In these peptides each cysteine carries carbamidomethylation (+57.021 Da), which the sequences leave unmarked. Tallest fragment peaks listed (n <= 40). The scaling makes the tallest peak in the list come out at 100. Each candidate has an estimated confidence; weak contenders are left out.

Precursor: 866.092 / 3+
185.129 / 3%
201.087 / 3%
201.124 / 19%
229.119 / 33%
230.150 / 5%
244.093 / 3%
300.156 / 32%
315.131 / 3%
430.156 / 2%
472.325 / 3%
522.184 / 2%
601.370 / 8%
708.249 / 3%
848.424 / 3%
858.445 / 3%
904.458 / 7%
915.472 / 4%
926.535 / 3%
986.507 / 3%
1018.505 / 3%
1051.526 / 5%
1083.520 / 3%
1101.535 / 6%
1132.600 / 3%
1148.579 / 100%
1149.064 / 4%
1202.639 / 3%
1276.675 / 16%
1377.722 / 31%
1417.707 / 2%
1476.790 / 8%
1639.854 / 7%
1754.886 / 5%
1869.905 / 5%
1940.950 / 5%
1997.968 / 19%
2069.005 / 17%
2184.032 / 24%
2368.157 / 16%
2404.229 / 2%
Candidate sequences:
#1 VEALDAGADDYVTKPFGMDELLAR (prob. 0.99)
PTMs: none; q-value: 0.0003; Taxon: Streptomyces rimosus; Measured neutral mass: 2595.254 Da; Order not fixed by the main ion series: V1-E2, G17-D19, L21-R24
Ions assigned: y10 at 1148.58, b2 at 229.12, b3 at 300.16, y12 at 1377.72, y20 at 2184.03, a2 at 201.12, y18 at 1997.97, y19 at 2069.01, y11 at 1276.68, y22 at 2368.16, y13 at 1476.79, y5 at 601.37, y14 at 1639.85, y8 at 904.46, y16 at 1869.91, y9 at 1051.53, int. TK at 230.15, y17 at 1940.95, y15 at 1754.89, y21^2 at 1149.06, int. AL at 185.13, int. DAG at 244.09, int. DAGA at 315.13, y20-H2O^2 at 1083.52, y4 at 472.33, int. EA at 201.09

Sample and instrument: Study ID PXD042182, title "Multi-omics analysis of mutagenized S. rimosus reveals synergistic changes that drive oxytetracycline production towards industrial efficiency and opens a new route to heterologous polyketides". Species: Streptomyces rimosus subsp. rimosus. The sample: material: cells. The proteins were cleaved with trypsin. The mass spectrometer was Q Exactive HF. Note that fragments of known charge are reported as if singly charged.